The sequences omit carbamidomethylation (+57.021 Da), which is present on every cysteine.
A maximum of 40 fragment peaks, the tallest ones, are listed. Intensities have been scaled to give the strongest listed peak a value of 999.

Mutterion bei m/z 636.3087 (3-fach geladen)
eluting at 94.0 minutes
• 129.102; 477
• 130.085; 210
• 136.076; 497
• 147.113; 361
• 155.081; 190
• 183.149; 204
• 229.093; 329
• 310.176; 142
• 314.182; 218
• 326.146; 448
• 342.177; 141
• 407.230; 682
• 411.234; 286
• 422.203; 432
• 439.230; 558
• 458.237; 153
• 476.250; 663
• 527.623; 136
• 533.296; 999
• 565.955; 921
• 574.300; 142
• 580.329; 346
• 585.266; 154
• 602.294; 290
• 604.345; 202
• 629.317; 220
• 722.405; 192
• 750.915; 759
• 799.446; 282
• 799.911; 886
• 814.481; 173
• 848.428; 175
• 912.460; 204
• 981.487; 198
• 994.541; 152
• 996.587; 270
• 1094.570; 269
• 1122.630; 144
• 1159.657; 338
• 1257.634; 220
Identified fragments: 407.230 [y3]; 476.250 [y4-H3PO4]; 439.230 [b5]; 136.076 [imm Y]; 129.102 [y1-H2O]; 326.146 [int(PGGN)]; 422.203 [b5-NH3]; 147.113 [y1]; 229.093 [int(GGN)]; 602.294 [int(PGGNIY)]; 411.234 [a5]; 1094.570 [y9-H3PO4]; 629.317 [y10-H3PO4(2+)]; 1257.634 [y10-H3PO4]; 130.085 [y1-NH3]; 183.149 [a2]; 912.460 [y7]; 604.345 [y5-H3PO4]; 981.487 [y8-H3PO4]; 155.081 [int(PG)]; 848.428 [y15-H3PO4(2+)]; 814.481 [y7-H3PO4]; 994.541 [b10-H3PO4]; 310.176 [y2]; 342.177 [int(GGNI)]
Peptide call: IPGGNIYIS[+79.9663]PLKS[+79.9663]PYK (0.95)
Modified residues: phosphorylation on S9 and phosphorylation on S13; Elemental formula: C83H133N19O28P2; Calculated monoisotopic mass: 1905.9043 Da; Precursor error: +0.0 ppm; Explained intensity: 57%; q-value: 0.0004; Protein match: Retinoblastoma-associated protein (RB1, P06400); Organism: Homo sapiens; Neutral mass: 1905.904 Da

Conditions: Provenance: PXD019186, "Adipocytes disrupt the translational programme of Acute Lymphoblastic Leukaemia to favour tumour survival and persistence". The sample derives from Homo sapiens. Peptides were generated by digestion with trypsin. Source instrument: Q Exactive.